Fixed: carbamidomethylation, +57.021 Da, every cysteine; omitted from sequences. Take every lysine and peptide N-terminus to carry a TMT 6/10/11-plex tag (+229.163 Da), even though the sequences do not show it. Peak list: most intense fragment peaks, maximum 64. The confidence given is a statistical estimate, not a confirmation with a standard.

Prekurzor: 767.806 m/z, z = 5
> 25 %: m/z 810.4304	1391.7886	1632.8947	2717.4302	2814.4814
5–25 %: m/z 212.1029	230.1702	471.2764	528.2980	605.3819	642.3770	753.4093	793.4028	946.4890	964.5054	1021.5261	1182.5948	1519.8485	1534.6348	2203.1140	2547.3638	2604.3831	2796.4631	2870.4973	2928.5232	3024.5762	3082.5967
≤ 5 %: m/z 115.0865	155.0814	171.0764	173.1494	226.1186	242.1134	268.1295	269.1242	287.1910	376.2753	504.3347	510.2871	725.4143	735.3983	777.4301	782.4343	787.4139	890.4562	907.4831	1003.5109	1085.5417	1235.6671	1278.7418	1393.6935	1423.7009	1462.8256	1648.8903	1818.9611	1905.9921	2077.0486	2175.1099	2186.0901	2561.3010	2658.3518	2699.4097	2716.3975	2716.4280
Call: GPSGPQGPGGPP[+15.9949]GP[+15.9949]KGNSGEP[+15.9949]GAP[+15.9949]GSKGDTGAK
Estimated confidence: 0.70
Lower-ranked matches: GPSGPQGPGGP[+15.9949]P[+15.9949]GPKGNSGEP[+15.9949]GAP[+15.9949]GSKGDTGAK (prob. 0.15); none of these (prob. 0.15)
Protein match: Collagen alpha-1(I) chain (COL1A1, P02452); Measured neutral mass: 3833.994 Da
Explained peaks for the first candidate:
m/z 155.0814: int GP
m/z 171.0764: int P[+15.9949]G
m/z 212.1029: int GPG
m/z 226.1186: int PQ
m/z 230.1702: whole tag
m/z 242.1134: int PSG
m/z 268.1295: int GPP[+15.9949]
m/z 269.1242: int GPGG
m/z 287.1910: b1+
m/z 376.2753: y1+
m/z 471.2764: b3+
m/z 504.3347: y3+
m/z 510.2871: b4-H2O+
m/z 528.2980: b4+
m/z 605.3819: y4+
m/z 642.3770: int P[+15.9949]KGN
m/z 725.4143: a6+
m/z 735.3983: b6-H2O+
m/z 753.4093: b6+
m/z 777.4301: y6+
m/z 782.4343: a7+
m/z 787.4139: int P[+15.9949]GSKGD
m/z 793.4028: b7-NH3+
m/z 810.4304: b7+
m/z 890.4562: b8-NH3+
m/z 907.4831: b8+
m/z 946.4890: b9-H2O+
m/z 964.5054: b9+
m/z 1003.5109: b10-H2O+
m/z 1021.5261: b10+
m/z 1278.7418: y9+
m/z 1391.7886: y10+
m/z 1462.8256: y11+
m/z 1519.8485: y12+
m/z 1632.8947: y13+
m/z 1818.9611: y15+
m/z 1905.9921: y16+
m/z 2077.0486: y18+
m/z 2175.1099: a20+
m/z 2186.0901: b20-NH3+
m/z 2203.1140: b20+
m/z 2547.3638: y20+
m/z 2604.3831: y21+
m/z 2699.4097: y22-H2O+
m/z 2717.4302: y22+
m/z 2796.4631: y23-H2O+
m/z 2814.4814: y23+
m/z 2928.5232: y25+
m/z 3082.5967: y27+

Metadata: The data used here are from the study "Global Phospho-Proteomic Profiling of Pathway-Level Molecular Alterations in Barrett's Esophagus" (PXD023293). Species sampled: Homo sapiens. Recorded for this sample: material: esophageal biopsy; multiplexed: Barrett's esophagus, paired adjacent normal and non-Barrett's control biopsies. Digestion enzyme: trypsin. Acquisition was done on Q Exactive HF-X. These are deconvoluted peaks, so an ion of higher charge, the precursor included, can appear at its 1+ m/z.